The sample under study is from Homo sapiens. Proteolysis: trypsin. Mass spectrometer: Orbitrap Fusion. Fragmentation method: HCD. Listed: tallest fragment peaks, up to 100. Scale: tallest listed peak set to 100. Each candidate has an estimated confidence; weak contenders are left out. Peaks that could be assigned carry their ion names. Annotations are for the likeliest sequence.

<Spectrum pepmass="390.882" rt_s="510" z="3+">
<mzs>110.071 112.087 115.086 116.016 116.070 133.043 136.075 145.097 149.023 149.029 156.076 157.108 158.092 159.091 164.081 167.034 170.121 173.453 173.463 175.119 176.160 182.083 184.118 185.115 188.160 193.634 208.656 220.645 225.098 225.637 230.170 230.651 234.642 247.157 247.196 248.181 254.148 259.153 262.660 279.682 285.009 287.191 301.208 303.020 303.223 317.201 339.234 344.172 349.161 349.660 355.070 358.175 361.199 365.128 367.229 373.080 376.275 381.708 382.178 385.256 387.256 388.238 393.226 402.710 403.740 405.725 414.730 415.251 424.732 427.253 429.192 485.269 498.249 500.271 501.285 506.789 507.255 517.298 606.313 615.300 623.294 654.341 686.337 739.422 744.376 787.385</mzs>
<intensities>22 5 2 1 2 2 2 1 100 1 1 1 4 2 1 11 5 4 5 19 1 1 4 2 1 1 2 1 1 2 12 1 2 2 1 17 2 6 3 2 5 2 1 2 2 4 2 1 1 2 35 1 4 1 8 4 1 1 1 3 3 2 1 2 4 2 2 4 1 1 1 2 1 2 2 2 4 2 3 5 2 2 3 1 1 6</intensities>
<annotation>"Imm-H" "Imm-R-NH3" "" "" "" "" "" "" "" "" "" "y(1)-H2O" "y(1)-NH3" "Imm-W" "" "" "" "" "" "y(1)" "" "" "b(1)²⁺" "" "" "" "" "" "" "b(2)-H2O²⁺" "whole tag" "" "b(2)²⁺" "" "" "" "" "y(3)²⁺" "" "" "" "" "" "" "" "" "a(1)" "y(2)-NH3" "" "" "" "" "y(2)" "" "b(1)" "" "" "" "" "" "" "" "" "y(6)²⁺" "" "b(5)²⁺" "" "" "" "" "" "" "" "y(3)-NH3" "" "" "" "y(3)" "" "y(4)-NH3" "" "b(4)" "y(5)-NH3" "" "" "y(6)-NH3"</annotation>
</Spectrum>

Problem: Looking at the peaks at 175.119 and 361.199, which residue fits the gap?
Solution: The peaks are 186.080 apart, matching tryptophan (W) with residue mass 186.079.

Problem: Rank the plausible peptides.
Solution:
- (tmt)-HTADRWR | 98%

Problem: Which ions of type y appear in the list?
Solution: y1, y2, y3 and y6.

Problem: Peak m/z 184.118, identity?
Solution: m/z 184.118 = b(1)²⁺; the first residue (H), charge 2+.

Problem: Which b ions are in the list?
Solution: b1, b2, b4 and b5.

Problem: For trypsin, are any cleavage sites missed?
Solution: 1 in total, after R5.